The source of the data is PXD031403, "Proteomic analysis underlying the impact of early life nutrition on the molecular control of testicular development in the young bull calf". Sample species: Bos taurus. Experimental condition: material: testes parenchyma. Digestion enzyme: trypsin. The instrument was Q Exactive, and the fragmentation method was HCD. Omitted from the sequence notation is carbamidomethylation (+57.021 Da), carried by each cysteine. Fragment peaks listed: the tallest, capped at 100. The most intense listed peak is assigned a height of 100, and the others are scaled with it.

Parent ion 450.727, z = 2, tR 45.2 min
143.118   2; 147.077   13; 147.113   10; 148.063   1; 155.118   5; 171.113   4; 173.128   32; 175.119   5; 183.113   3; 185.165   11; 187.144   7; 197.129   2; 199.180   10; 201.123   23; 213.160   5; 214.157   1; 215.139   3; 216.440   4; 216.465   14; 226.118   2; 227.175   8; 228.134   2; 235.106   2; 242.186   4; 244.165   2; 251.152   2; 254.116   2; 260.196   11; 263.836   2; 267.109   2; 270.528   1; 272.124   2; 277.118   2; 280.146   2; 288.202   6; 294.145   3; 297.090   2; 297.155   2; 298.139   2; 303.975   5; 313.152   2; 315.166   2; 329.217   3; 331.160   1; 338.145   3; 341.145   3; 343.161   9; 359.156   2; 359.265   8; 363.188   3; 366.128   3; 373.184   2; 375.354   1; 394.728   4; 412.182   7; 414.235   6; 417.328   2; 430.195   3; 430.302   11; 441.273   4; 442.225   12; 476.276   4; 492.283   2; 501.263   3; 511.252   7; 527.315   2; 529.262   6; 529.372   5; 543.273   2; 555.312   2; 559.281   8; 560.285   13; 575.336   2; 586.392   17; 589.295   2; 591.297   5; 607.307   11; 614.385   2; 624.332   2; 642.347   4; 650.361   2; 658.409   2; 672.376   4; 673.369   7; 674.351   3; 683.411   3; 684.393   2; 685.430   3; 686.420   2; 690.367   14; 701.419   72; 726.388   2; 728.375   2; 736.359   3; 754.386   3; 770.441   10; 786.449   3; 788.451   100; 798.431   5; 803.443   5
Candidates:
1) KLSYDFQ, 90%
Elemental formula: C42H61N9O13 | Monoisotopic mass: 899.4389 Da | Explained intensity: 7% | Bonds covered: 5 of 6 | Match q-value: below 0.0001 | Precursor neutral mass: 899.439 Da | Order taken from the database: K1-L2
Assignments:
147.077: y1
294.145: y2
242.186: b2
329.217: b3
492.283: b4
607.307: b5
754.386: b6
277.118: y2-17
589.295: b5-18
736.359: b6-18
Probably mixed in: LSDGVAVLK (2+, m/z 451.27): y1 147.113, b2 201.123, y2 260.196, y3 359.265, y4 430.302, y5 529.372, y6 586.392, b7 642.347, y7 701.419, y8 788.451